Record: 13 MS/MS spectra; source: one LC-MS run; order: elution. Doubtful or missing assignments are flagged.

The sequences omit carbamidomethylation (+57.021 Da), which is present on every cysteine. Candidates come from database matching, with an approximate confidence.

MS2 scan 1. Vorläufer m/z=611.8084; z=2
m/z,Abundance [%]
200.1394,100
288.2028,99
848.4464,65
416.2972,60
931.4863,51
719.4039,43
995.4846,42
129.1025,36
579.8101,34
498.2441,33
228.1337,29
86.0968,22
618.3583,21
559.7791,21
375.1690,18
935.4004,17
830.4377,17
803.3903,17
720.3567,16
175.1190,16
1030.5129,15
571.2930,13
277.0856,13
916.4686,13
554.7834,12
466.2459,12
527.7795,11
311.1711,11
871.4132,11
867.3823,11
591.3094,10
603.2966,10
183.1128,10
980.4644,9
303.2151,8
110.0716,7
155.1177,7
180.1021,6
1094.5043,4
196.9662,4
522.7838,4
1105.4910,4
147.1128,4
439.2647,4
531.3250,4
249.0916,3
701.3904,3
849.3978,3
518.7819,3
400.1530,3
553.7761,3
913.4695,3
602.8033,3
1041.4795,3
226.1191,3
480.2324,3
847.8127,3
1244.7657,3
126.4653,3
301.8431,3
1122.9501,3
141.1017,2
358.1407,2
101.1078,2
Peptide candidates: unassigned
Observed mass: 1221.602 Da
Some peaks fit a peptide that may have been co-isolated: NLM(ox)ETSDIRK (2+), giving y1 (147.1128), b2 (228.1337), y2 (303.2151), b3 (375.1690), y3 (416.2972), y4 (531.3250), y5 (618.3583), y6 (719.4039), y7 (848.4464), y8 (995.4846)

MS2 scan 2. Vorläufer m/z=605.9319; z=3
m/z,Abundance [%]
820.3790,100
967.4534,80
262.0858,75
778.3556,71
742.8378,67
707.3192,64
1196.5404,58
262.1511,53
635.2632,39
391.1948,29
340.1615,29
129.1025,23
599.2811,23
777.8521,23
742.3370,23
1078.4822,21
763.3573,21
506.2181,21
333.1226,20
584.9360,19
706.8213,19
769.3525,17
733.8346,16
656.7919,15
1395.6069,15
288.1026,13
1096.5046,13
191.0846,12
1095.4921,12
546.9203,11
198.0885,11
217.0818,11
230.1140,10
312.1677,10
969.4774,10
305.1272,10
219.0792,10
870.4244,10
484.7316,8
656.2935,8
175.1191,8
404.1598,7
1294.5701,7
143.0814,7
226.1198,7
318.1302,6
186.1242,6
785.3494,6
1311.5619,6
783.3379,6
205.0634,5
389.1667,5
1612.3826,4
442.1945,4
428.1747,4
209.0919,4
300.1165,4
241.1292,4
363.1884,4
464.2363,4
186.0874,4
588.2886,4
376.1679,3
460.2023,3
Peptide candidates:
1) GGM(ox)AATDTQFGKEDESR: very high
Theoretical neutral mass: 1814.7741 Da | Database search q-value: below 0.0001 | From protein: Oxidoreductase (SMACR_07984, A0A8S8ZMN3) | Observed mass: 1814.774 Da
Explained peaks: y1 (175.1191), y2 (262.1511), y3 (391.1948), y4 (506.2181), y5 (635.2632), y6 (763.3573), y7 (820.3790), y8 (967.4534), y11++ (656.2935), y12++ (706.8213), y13++ (742.3370), y14++ (777.8521), b3 (262.0858), b4 (333.1226), b5 (404.1598), y9-NH3 (1078.4822), y12-NH3 (1395.6069), b3-CH4SO (198.0885), b5-CH4SO (340.1615), a4 (305.1272), a5 (376.1679), internal-AA (143.0814), internal-GK (186.1242), internal-M(ox)A-CO (191.0846), internal-GM(ox) (205.0634), internal-TD (217.0818), internal-M(ox)A (219.0792), internal-TQ (230.1140), internal-TDT-H2O (300.1165), internal-TDT (318.1302), internal-ATDT (389.1667)

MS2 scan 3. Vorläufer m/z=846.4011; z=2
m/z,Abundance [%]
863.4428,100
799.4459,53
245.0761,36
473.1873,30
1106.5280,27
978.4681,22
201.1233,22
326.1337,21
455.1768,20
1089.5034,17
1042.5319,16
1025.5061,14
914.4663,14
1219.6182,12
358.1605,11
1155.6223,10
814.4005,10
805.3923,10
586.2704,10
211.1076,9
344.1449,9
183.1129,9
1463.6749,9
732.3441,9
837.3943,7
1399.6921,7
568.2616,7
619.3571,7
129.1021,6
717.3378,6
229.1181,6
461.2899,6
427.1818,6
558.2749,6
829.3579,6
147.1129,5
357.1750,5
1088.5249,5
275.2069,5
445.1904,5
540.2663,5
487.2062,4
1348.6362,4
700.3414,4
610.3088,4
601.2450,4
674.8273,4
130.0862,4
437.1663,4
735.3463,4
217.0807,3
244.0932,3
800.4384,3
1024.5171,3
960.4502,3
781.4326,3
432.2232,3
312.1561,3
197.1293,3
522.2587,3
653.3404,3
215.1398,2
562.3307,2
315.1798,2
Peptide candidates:
1) EVDEIQDPM(ox)GTWKK: very high
Theoretical neutral mass: 1690.7872 Da | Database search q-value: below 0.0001 | From protein: 5-oxoprolinase (SMACR_03136, A0A8S8ZXX1) | Observed mass: 1690.788 Da
Explained peaks: y1 (147.1129), y2 (275.2069), y3 (461.2899), y4 (562.3307), y5 (619.3571), y7 (863.4428), y7++ (432.2232), y8 (978.4681), y9 (1106.5280), y10 (1219.6182), y10++ (610.3088), y11++ (674.8273), y12 (1463.6749), y12++ (732.3441), b2 (229.1181), b3 (344.1449), b4 (473.1873), b5 (586.2704), b7 (829.3579), y1-H2O (129.1021), y1-NH3 (130.0862), y7-CH4SO (799.4459), y8-CH4SO (914.4663), y8-H2O (960.4502), y9-CH4SO (1042.5319), y9-H2O (1088.5249), y9-NH3 (1089.5034), y12-CH4SO++ (700.3414), b2-H2O (211.1076), b3-H2O (326.1337), b4-H2O (455.1768), b5-H2O (568.2616), a2 (201.1233), a4 (445.1904), a5 (558.2749), precursor-CH4SO++ (814.4005), precursor-H2O++ (837.3943), internal-DE-CO (217.0807), internal-QD (244.0932), internal-DE (245.0761), internal-WK (315.1798), internal-IQD (357.1750), internal-DEI (358.1605), internal-PM(ox)GTWK (717.3378)

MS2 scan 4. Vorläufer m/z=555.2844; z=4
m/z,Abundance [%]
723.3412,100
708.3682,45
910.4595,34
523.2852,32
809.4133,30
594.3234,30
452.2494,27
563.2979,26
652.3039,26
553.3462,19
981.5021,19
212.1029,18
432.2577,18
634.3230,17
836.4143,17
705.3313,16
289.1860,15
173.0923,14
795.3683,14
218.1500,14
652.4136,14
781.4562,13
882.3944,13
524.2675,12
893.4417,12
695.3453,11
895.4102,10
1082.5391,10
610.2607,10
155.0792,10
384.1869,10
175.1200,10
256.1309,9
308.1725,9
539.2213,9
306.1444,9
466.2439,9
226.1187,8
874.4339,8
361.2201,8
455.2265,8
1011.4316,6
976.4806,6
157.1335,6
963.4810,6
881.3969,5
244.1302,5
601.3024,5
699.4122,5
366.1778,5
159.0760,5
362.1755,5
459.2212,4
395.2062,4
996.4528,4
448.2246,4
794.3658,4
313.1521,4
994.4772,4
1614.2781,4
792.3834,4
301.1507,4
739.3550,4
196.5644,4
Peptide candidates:
1) IGHSAGEALGTAATATTNAAYAAK: very high
Theoretical neutral mass: 2217.1026 Da | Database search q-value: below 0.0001 | From protein: Uncharacterized protein (SMACR_06292, A0A8S8ZWH9) | Observed mass: 2217.108 Da
Explained peaks: y2 (218.1500), y3 (289.1860), y4 (452.2494), y5 (523.2852), y6 (594.3234), y7 (708.3682), y8 (809.4133), y9 (910.4595), y10 (981.5021), y11 (1082.5391), b3 (308.1725), b4 (395.2062), b5 (466.2439), b7 (652.3039), b8 (723.3412), b8++ (362.1755), b9 (836.4143), b10 (893.4417), b11 (994.4772), y8-NH3 (792.3834), y10-H2O (963.4810), b5-H2O (448.2246), b8-H2O (705.3313), b11-H2O (976.4806), b12-H2O++ (524.2675), a8 (695.3453), internal-SA (159.0760), internal-TA (173.0923), internal-TAA-H2O (226.1187), internal-TAA (244.1302), internal-GTAA (301.1507), internal-AAY (306.1444)
Apparently also in the isolation window: RPVSIVESCAMASVR (3+), giving y1 (175.1200), y3 (361.2201), y4 (432.2577), b5 (553.3462), y5 (563.2979), b6 (652.4136), b7 (781.4562), y7 (794.3658), y8 (881.3969)

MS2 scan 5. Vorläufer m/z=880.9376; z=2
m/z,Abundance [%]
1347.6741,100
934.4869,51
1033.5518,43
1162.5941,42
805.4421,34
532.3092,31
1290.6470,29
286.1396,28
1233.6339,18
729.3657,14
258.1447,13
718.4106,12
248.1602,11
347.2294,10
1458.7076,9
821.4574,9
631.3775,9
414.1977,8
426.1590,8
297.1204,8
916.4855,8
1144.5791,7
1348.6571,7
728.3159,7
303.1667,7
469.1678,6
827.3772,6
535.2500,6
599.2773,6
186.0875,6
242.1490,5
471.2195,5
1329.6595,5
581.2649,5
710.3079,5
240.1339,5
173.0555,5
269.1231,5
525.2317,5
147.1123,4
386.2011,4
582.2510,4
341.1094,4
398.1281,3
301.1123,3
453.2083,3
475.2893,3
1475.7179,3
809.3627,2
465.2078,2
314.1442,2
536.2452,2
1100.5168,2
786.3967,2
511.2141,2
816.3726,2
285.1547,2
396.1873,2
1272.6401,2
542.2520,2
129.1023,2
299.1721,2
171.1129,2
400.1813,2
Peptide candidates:
1) DGLQGGAEVESSVGQVTK: very high
Theoretical neutral mass: 1759.8588 Da | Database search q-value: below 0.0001 | From protein: AB hydrolase-1 domain-containing protein (SMACR_07068, A0A8S8ZA59) | Observed mass: 1759.861 Da
Explained peaks: y1 (147.1123), y2 (248.1602), y3 (347.2294), y4 (475.2893), y5 (532.3092), y6 (631.3775), y7 (718.4106), y8 (805.4421), y9 (934.4869), y10 (1033.5518), y11 (1162.5941), y12 (1233.6339), y13 (1290.6470), y14 (1347.6741), b2 (173.0555), b3 (286.1396), b4 (414.1977), b5 (471.2195), b7 (599.2773), b8 (728.3159), y1-H2O (129.1023), y11-H2O (1144.5791), y13-H2O (1272.6401), y14-H2O (1329.6595), y15-NH3 (1458.7076), y15-H2O++ (729.3657), y16-NH3++ (786.3967), b4-H2O (396.1873), b5-H2O (453.2083), b6-NH3 (511.2141), b7-H2O (581.2649), b7-NH3 (582.2510), b8-H2O (710.3079), a3 (258.1447), a4 (386.2011), internal-GL (171.1129), internal-QG (186.0875), internal-LQ (242.1490), internal-VGQ (285.1547), internal-GLQ (299.1721), internal-QGGA (314.1442)

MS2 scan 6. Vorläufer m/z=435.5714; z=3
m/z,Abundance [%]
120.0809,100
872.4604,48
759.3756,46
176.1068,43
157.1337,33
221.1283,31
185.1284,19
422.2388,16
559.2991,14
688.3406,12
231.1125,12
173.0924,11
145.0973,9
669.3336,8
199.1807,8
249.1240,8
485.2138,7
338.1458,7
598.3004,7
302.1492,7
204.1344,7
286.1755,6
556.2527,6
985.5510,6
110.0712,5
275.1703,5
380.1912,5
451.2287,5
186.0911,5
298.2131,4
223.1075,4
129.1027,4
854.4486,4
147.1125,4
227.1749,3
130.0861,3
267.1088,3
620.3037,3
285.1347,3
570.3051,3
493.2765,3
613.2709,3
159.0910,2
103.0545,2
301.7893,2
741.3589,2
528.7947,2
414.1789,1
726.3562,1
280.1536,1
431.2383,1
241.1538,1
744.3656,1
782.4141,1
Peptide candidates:
1) FTAILAEHFAGK: very high
Theoretical neutral mass: 1303.6925 Da | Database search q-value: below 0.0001 | From protein: threonine--tRNA ligase (SMACR_03505, A0A8S8ZFC1) | Observed mass: 1303.692 Da
Explained peaks: y1 (147.1125), y2 (204.1344), y3 (275.1703), y4 (422.2388), y5 (559.2991), y5++ (280.1536), y6 (688.3406), y7 (759.3756), y7++ (380.1912), y8 (872.4604), y9 (985.5510), y9++ (493.2765), y10++ (528.7947), b2 (249.1240), y1-H2O (129.1027), y1-NH3 (130.0861), y7-H2O (741.3589), y8-H2O (854.4486), b2-H2O (231.1125), b3-H2O (302.1492), a2 (221.1283), internal-TA-CO (145.0973), internal-AI-CO (157.1337), internal-TA (173.0924), internal-AI (185.1284), internal-IL-CO (199.1807), internal-IL (227.1749), internal-EH (267.1088), internal-HF (285.1347), internal-TAI (286.1755), internal-AIL (298.2131), internal-AEH (338.1458), internal-EHF (414.1789), internal-LAEH (451.2287), internal-AEHF (485.2138), immonium H (110.0712), immonium F (120.0809)

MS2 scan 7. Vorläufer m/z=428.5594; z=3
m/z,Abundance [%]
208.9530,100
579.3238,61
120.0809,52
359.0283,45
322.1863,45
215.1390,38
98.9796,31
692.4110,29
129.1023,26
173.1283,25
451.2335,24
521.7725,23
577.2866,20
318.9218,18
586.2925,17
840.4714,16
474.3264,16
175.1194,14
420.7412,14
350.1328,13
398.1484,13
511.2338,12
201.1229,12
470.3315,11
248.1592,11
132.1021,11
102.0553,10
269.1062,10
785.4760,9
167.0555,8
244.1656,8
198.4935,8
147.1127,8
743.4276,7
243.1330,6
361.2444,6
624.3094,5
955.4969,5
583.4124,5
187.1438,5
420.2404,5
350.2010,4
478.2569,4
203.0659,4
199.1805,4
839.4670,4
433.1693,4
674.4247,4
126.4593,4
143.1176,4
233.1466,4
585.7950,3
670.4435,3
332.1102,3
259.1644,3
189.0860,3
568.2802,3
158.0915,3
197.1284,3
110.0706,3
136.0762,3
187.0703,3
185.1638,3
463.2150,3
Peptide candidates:
1) LESDFIKEFR: very high
Theoretical neutral mass: 1282.6558 Da | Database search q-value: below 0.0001 | From protein: Cns1/TTC4 wheel domain-containing protein (SMACR_01006, A0A8S8ZPY4) | Observed mass: 1282.656 Da
Explained peaks: y1 (175.1194), y2 (322.1863), y3 (451.2335), y4 (579.3238), y5 (692.4110), y6 (839.4670), y6++ (420.2404), y9++ (585.7950), b2 (243.1330), y1-NH3 (158.0915), y9-NH3++ (577.2866), a2 (215.1390), internal-ESD (332.1102), internal-SDF (350.1328), internal-SDFI (463.2150), immonium E (102.0553), immonium F (120.0809)

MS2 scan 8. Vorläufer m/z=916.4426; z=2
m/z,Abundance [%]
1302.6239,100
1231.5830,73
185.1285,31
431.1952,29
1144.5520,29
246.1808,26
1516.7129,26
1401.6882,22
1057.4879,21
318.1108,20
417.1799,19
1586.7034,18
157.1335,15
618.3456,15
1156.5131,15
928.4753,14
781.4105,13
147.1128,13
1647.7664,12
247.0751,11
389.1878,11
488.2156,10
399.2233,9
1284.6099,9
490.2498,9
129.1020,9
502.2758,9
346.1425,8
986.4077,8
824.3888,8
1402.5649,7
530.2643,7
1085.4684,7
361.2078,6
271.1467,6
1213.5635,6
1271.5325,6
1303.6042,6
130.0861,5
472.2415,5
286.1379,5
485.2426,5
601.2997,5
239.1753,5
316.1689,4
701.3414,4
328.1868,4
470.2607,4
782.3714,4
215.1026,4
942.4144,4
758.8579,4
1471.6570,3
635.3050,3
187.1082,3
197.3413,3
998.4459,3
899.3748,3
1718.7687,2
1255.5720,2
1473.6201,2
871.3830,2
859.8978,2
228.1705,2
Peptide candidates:
1) IAMDVASSEFYKEDVK: very high
Theoretical neutral mass: 1830.8710 Da | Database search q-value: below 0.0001 | From protein: Enolase (SMACR_00379, A0A8S8ZQ61) | Observed mass: 1830.871 Da
Explained peaks: y1 (147.1128), y2 (246.1808), y3 (361.2078), y4 (490.2498), y5 (618.3456), y6 (781.4105), y7 (928.4753), y9 (1144.5520), y10 (1231.5830), y11 (1302.6239), y12 (1401.6882), y12++ (701.3414), y13 (1516.7129), y13++ (758.8579), y14 (1647.7664), y14++ (824.3888), y15++ (859.8978), b2 (185.1285), b3 (316.1689), b4 (431.1952), b5 (530.2643), b6 (601.2997), b14 (1586.7034), y1-H2O (129.1020), y1-NH3 (130.0861), y2-H2O (228.1705), y4-H2O (472.2415), y10-H2O (1213.5635), y11-H2O (1284.6099), a2 (157.1335), internal-DV-CO (187.1082), internal-DV (215.1026), internal-MD (247.0751), internal-DVA (286.1379), internal-AMD (318.1108), internal-MDV (346.1425), internal-AMDV (417.1799)

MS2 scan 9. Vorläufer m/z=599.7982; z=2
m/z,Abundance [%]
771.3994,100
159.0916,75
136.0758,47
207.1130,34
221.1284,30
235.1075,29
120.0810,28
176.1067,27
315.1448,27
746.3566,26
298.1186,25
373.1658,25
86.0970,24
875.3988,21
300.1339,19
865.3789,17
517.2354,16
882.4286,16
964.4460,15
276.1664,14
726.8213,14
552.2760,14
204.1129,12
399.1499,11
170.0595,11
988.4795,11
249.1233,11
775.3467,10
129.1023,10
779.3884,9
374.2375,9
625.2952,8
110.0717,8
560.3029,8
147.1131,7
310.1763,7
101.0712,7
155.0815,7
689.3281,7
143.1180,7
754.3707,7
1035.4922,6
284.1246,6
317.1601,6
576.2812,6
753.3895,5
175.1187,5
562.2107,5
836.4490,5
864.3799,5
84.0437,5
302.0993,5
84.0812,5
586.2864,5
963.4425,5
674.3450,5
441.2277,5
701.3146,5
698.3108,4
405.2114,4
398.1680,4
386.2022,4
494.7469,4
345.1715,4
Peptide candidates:
1) (ac)-AWQPNGENLK: very high
Theoretical neutral mass: 1197.5778 Da | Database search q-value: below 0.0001 | From protein: Importin N-terminal domain-containing protein (SMACR_02551, A0A8S8ZGY0) | Observed mass: 1197.582 Da
Explained peaks: y1 (147.1131), y3 (374.2375), y5 (560.3029), y6 (674.3450), y7 (771.3994), y7++ (386.2022), b2 (300.1339), y1-H2O (129.1023), y7-H2O (753.3895), y7-NH3 (754.3707), y8-NH3 (882.4286), y8-H2O++ (441.2277), internal-PNGE (398.1680), internal-PNGENL (625.2952), immonium E-H2O (84.0437), immonium K-NH3 (84.0812), immonium L/I (86.0970), immonium Q (101.0712), immonium W (159.0916)
Apparently also in the isolation window: FTPGEDYLEGHFETR (3+), giving y1 (175.1187), b2 (249.1233), y2 (276.1664), y3 (405.2114), y4 (552.2760), y6 (746.3566), y7 (875.3988), y8 (988.4795)

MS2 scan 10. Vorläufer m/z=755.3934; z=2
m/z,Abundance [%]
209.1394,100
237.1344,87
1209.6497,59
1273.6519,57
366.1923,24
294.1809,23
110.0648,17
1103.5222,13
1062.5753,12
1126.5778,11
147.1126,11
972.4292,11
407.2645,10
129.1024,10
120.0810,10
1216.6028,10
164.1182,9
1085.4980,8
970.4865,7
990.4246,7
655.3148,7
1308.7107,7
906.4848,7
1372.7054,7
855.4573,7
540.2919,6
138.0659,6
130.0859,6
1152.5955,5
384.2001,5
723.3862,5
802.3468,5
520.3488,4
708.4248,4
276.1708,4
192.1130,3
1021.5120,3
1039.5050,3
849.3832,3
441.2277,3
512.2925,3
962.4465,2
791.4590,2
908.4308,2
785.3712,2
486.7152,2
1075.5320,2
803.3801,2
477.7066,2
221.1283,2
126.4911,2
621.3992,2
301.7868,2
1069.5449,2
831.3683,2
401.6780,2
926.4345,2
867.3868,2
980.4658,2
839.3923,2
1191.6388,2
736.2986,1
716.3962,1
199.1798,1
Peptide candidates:
1) HVFGVDM(ox)STIIFK: very high
Theoretical neutral mass: 1508.7697 Da | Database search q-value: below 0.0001 | From protein: type I protein arginine methyltransferase (SMACR_05186, A0A8S8ZTW4) | Observed mass: 1508.772 Da
Explained peaks: y1 (147.1126), y2 (294.1809), y3 (407.2645), y4 (520.3488), y5 (621.3992), y6 (708.4248), y7 (855.4573), y8 (970.4865), y9 (1069.5449), y10 (1126.5778), y11 (1273.6519), y12 (1372.7054), b2 (237.1344), b3 (384.2001), b4 (441.2277), b5 (540.2919), b6 (655.3148), b7 (802.3468), b7++ (401.6780), b9 (990.4246), b10 (1103.5222), b11 (1216.6028), y1-H2O (129.1024), y1-NH3 (130.0859), y2-H2O (276.1708), y7-CH4SO (791.4590), y8-CH4SO (906.4848), y10-CH4SO (1062.5753), y11-CH4SO (1209.6497), y12-CH4SO (1308.7107), b3-H2O (366.1923), b9-CH4SO (926.4345), b9-H2O (972.4292), b9-H2O++ (486.7152), b10-H2O (1085.4980), b11-CH4SO (1152.5955), a2 (209.1394), precursor-CH4SO++ (723.3862), immonium F (120.0810)

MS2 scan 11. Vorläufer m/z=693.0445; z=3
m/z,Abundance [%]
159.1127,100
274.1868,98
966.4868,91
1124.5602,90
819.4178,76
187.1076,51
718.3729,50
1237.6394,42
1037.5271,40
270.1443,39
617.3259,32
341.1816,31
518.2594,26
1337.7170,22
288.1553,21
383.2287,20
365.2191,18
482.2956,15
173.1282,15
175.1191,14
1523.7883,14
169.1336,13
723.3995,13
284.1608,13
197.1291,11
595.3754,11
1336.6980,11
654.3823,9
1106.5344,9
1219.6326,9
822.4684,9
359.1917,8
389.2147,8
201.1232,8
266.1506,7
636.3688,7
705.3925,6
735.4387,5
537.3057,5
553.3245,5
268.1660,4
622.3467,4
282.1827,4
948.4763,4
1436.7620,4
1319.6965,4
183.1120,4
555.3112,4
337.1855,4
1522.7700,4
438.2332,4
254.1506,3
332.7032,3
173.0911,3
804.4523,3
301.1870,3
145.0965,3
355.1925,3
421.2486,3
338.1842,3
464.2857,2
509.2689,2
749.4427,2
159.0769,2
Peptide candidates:
1) SVTAPVSVVISAFTTVEDVR: high
2) SVTAPVVSVISAFTTVEDVR: very low
Two adjacent residues could be the other way round.
Theoretical neutral mass: 2076.1103 Da | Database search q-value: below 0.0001 | From protein: Phosphoribosylformylglycinamidine synthase (SMACR_03769, A0A8S8ZIR4) | Observed mass: 2076.112 Da
Explained peaks under the best match: y1 (175.1191), y2 (274.1868), y3 (389.2147), y4 (518.2594), y5 (617.3259), y6 (718.3729), y7 (819.4178), y8 (966.4868), y9 (1037.5271), y10 (1124.5602), y11 (1237.6394), y12 (1336.6980), b2 (187.1076), b3 (288.1553), b4 (359.1917), b6 (555.3112), y8-H2O (948.4763), y11-H2O (1219.6326), y12-NH3 (1319.6965), b3-H2O (270.1443), b4-H2O (341.1816), b5-H2O (438.2332), b6-H2O (537.3057), b8-H2O (723.3995), b9-H2O (822.4684), a2 (159.1127), internal-TA-CO (145.0965), internal-SA (159.0769), internal-PV-CO (169.1336), internal-TA (173.0911), internal-VT-CO (173.1282), internal-VT-H2O (183.1120), internal-PV (197.1291), internal-VT (201.1232), internal-PVS-H2O (266.1506), internal-APV (268.1660), internal-PVS (284.1608), internal-PVSV (383.2287), internal-PVSVV (482.2956)

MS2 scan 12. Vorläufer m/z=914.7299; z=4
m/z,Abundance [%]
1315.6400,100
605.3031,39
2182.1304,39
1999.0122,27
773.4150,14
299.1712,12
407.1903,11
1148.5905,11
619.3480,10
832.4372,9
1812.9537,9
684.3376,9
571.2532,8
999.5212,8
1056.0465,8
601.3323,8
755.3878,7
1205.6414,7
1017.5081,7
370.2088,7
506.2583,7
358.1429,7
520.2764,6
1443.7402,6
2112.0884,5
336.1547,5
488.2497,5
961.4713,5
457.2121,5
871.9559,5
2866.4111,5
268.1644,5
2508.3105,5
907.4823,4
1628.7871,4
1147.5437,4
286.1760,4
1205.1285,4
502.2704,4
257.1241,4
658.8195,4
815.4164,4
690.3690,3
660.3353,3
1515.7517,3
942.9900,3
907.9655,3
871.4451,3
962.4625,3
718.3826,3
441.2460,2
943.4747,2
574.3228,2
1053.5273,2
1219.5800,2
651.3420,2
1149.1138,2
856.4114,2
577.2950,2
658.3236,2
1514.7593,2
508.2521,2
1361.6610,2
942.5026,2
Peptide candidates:
1) IATYAVATPEMVNLAINAALNAKPAWENLPFADR: very high
Theoretical neutral mass: 3654.8868 Da | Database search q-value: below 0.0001 | From protein: Multifunctional fusion protein (SMACR_02805, A0A8S9A1V2) | Observed mass: 3654.890 Da
Explained peaks: y4 (508.2521), y5 (605.3031), y6 (718.3826), y7 (832.4372), y8 (961.4713), y9 (1147.5437), y11 (1315.6400), y11++ (658.3236), y12 (1443.7402), y13 (1514.7593), y14 (1628.7871), y15++ (871.4451), y16 (1812.9537), y17++ (942.5026), y18++ (999.5212), y19++ (1056.0465), y20 (2182.1304), y22++ (1205.1285), y23 (2508.3105), b3 (286.1760), b5 (520.2764), b6 (619.3480), b7 (690.3690), b10 (1017.5081), b13 (1361.6610), y7-NH3 (815.4164), y8-H2O (943.4747), b3-H2O (268.1644), b5-H2O (502.2704), b6-H2O (601.3323), b8-H2O (773.4150), internal-NAA (257.1241), internal-NLA (299.1712), internal-ATY (336.1547), internal-PEM (358.1429), internal-AINA (370.2088), internal-ATYA (407.1903), internal-PEMV (457.2121), internal-PEMVN (571.2532), internal-PEMVNL (684.3376), y13 M+1 (1515.7517)

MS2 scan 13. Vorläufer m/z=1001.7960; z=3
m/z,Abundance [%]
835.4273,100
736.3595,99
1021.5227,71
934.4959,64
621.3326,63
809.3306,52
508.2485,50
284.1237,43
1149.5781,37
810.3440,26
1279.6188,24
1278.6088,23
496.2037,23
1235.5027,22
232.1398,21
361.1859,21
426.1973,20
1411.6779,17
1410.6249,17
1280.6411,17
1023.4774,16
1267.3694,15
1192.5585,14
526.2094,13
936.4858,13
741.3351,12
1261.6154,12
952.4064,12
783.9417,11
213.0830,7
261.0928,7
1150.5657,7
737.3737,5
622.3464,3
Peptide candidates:
1) AAPGEPDPTDPDAVNFMEQSVVDLFEGR: high
Theoretical neutral mass: 3002.3604 Da | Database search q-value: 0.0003 | From protein: chitin synthase (SMACR_01800, A0A8S9A744) | Observed mass: 3002.366 Da
Explained peaks: y2 (232.1398), y3 (361.1859), y4 (508.2485), y5 (621.3326), y6 (736.3595), y7 (835.4273), y8 (934.4959), y9 (1021.5227), y10 (1149.5781), b5 (426.1973), internal-PGE (284.1237), internal-PGEPD (496.2037), internal-PDPTD (526.2094)

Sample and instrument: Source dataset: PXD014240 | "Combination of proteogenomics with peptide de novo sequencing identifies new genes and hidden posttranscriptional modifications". The origin of the sample is Sordaria macrospora. Experimental condition: strain: R19027 (wild type); genotype: wild type; genome: PRJNA391581; material: mycelium; time: 7 days; medium: BMM liquid medium; method: trypsin digestion, pH 8. Digested with trypsin.